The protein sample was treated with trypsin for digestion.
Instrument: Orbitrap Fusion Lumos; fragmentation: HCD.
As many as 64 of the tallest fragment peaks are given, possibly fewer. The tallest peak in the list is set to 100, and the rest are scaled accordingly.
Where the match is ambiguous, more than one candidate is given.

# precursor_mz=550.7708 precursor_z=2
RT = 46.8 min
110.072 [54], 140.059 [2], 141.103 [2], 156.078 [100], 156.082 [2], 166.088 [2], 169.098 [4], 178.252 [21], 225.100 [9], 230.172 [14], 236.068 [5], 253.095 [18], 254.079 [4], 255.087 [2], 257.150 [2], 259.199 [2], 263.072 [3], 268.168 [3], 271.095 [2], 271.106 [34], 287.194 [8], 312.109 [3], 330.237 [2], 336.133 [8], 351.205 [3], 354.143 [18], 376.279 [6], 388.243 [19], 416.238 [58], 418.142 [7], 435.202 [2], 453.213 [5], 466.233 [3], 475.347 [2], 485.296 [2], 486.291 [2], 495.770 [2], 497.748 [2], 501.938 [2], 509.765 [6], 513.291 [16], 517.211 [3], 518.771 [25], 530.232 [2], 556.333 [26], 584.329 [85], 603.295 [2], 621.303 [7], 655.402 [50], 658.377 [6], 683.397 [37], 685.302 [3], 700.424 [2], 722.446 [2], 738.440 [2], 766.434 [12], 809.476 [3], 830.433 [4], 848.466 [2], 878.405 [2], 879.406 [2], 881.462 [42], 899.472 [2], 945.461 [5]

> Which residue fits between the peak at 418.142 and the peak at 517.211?
Gap 99.069: valine (V), residue mass 99.068.

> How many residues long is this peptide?
A total of 8 residues.

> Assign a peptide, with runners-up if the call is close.
1) [+229.1629]-GEPAVM[+15.9949]DH [99%]

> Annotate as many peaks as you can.
110.072 [imm H], 141.103 [int. PA-CO], 156.078 [y1], 169.098 [int. PA], 230.172 [intact tag], 253.095 [y2-H2O], 259.199 [a1], 263.072 [int. M[+15.9949]D], 268.168 [int. PAV], 271.106 [y2], 287.194 [b1], 354.143 [y3-CH4SO], 388.243 [a2], 416.238 [b2], 418.142 [y3], 453.213 [y4-CH4SO], 485.296 [a3], 513.291 [b3], 517.211 [y4], 518.771 [precursor-CH4SO++], 530.232 [int. PAVM[+15.9949]D], 556.333 [a4], 584.329 [b4], 621.303 [y6-CH4SO], 655.402 [a5], 683.397 [b5], 685.302 [y6], 766.434 [b6-CH4SO], 830.433 [b6], 881.462 [b7-CH4SO], 945.461 [b7]

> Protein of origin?
Septum site-determining protein MinD (Dhaf_4346, B8FUT1), residues 215 to 222.

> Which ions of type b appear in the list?
b1, b2, b3, b4, b5, b6 and b7.

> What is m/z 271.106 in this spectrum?
The annotation at m/z 271.106 is y2, which stands for the last 2 residues (DH), charge 1+.